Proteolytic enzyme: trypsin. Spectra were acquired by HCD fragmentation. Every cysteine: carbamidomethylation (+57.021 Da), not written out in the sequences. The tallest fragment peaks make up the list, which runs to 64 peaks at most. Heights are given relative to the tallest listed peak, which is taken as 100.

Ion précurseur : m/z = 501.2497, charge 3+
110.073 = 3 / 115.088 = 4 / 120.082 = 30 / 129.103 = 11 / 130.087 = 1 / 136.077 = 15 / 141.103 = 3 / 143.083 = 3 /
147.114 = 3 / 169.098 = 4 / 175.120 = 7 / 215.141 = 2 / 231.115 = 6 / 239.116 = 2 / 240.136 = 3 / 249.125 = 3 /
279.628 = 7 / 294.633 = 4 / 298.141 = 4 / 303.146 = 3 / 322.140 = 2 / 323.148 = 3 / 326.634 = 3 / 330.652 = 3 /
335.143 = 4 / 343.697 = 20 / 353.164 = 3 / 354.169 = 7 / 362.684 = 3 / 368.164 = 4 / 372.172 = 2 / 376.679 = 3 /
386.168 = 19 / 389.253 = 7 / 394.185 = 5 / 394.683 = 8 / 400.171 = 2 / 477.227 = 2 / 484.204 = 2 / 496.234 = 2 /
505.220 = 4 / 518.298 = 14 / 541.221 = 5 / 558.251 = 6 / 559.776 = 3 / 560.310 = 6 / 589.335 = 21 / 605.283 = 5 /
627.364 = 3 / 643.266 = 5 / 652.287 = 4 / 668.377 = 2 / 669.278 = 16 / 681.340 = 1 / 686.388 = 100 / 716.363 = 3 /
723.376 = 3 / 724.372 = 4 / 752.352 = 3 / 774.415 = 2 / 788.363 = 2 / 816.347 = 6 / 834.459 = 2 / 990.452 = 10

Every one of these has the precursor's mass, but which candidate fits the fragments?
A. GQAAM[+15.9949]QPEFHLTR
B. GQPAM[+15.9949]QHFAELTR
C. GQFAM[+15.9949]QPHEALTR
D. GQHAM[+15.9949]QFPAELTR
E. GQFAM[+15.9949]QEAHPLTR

Candidate D. b and y ions matched in the spectrum: 2 for A, 4 for B, 3 for C, 12 for D and 2 for E.

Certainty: 99%
Labelled peaks: immonium H at 110.073, immonium F at 120.082, internal PA-CO at 141.103, internal PA at 169.098, y1 at 175.120, internal LT at 215.141, internal PAE at 298.141, b3 at 323.148, b6-NH3²⁺ at 326.634, b6²⁺ at 335.143, y6²⁺ at 343.697, y3 at 389.253, b4 at 394.185, b7-NH3²⁺ at 400.171, b5-CH4SO at 477.227, internal QHAM[+15.9949] at 484.204, y4 at 518.298, b5 at 541.221, y5 at 589.335, b6-CH4SO at 605.283, y6-H2O at 668.377, b6 at 669.278, y6 at 686.388, b7-CH4SO at 752.352, b7 at 816.347